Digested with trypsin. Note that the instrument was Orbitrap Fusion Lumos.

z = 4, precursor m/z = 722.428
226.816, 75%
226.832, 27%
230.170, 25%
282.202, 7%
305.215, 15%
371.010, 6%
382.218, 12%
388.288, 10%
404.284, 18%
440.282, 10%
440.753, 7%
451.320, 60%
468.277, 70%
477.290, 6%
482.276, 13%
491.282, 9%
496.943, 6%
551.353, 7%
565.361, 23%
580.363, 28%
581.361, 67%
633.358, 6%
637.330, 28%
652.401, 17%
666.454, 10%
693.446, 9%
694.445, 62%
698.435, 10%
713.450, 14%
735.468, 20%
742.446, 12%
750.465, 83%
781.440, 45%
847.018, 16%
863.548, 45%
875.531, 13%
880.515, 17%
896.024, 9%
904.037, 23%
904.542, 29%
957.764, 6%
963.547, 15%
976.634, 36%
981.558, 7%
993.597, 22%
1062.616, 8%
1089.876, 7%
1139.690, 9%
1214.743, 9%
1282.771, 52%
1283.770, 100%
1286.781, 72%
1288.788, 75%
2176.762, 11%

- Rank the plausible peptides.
  1. [TMTpro]-VFTEVTVGGPLSNNK[TMTpro]GINK[TMTpro]	near certain, 99%

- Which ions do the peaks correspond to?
  451.320,y1
565.361,y2
735.468,y4
698.435,y7²⁺
847.018,y10²⁺
875.531,y11²⁺
904.037,y12²⁺
404.284,b1
551.353,b2
652.401,b3
781.440,b4
880.515,b5
981.558,b6
963.547,b6-H2O
1062.616,b7-H2O
305.215,cleaved tag
904.542,y12²⁺ isotope